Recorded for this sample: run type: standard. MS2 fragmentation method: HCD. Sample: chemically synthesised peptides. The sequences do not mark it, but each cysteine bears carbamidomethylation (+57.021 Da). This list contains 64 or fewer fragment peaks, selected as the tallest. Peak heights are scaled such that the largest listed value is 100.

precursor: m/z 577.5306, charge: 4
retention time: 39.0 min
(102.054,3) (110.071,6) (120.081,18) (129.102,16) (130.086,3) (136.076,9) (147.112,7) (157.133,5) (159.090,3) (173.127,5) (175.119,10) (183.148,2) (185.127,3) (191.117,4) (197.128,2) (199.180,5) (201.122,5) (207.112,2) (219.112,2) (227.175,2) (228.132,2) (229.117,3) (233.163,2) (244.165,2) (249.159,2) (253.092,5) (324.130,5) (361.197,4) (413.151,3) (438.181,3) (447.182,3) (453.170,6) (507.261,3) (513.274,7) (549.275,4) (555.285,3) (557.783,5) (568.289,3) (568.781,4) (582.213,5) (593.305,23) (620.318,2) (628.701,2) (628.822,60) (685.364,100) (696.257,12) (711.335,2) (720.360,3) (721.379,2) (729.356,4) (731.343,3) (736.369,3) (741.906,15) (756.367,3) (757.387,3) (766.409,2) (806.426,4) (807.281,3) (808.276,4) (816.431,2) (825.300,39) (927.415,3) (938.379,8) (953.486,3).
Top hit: DHAEENEILAATQRYYVER - very strong
Modified residues: none
Calculated mass: 2306.0927 Da
Cleavages seen: 13 of 18
Matched peaks: 102.054 -> imm E; 110.071 -> imm H; 136.076 -> imm Y; 157.133 -> int(LA-CO); 175.119 -> y1; 185.127 -> int(LA); 199.180 -> int(IL-CO); 201.122 -> int(VE-CO); 227.175 -> int(IL); 229.117 -> int(VE); 253.092 -> b2; 324.130 -> b3; 413.151 -> b7++; 453.170 -> b4; 507.261 -> y7++; 549.275 -> int(TQRY); 557.783 -> y8++; 582.213 -> b5; 593.305 -> y9++; 628.822 -> y10++; 685.364 -> y11++; 696.257 -> b6; 729.356 -> y5; 741.906 -> y12++; 806.426 -> y13++; 808.276 -> b7-NH3; 825.300 -> b7; 938.379 -> b8